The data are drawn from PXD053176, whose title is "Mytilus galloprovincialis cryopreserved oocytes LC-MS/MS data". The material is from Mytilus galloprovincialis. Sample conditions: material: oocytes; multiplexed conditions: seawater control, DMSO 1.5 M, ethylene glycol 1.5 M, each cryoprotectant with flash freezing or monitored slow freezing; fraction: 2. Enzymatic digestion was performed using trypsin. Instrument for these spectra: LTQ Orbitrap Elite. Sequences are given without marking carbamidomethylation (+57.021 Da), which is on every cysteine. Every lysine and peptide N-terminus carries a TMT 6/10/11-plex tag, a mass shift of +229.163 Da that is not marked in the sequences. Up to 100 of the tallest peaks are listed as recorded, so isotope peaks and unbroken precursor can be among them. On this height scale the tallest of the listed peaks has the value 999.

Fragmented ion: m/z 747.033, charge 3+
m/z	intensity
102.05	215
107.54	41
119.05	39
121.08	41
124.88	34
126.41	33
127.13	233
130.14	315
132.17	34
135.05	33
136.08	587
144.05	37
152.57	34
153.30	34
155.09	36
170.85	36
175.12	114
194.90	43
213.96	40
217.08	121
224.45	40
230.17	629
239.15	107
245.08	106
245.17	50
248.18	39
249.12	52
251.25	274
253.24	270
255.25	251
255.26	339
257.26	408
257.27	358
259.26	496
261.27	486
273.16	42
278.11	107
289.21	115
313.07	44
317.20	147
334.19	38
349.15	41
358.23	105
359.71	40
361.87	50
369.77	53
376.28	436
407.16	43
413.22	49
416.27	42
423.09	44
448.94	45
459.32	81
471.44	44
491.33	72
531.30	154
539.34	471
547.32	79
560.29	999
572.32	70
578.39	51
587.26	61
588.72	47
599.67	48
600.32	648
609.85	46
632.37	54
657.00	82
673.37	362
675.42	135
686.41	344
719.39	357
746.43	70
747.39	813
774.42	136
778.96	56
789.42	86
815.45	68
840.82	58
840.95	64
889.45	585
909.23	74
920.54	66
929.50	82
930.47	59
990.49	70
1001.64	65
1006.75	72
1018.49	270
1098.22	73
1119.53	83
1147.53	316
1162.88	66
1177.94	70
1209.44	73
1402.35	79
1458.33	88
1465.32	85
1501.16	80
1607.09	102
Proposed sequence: QSDITDEEYNEFYK, probability 99%
Molecular formula: C94[13C]8H149N19[15N]2O35
Calculated monoisotopic mass: 2238.0734 Da
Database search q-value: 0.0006
Organism: Mytilus galloprovincialis
Observed mass: 2238.077 Da
Residues the ladder does not order: S2-D3
Identified fragments: Imm-E = 102.05, tag reporter = 127.13, tag reporter = 130.14, Imm-Y = 136.08, whole tag = 230.17, b1 = 358.23, y1 = 376.28, internal-EYN = 407.16, y2 = 539.34, b3 = 560.29, b4 = 673.37, y3 = 686.41, a5 = 746.43, b5 = 774.42, y4 = 815.45, b6 = 889.45, y5 = 929.50, a7 = 990.49, b7 = 1018.49, b8 = 1147.53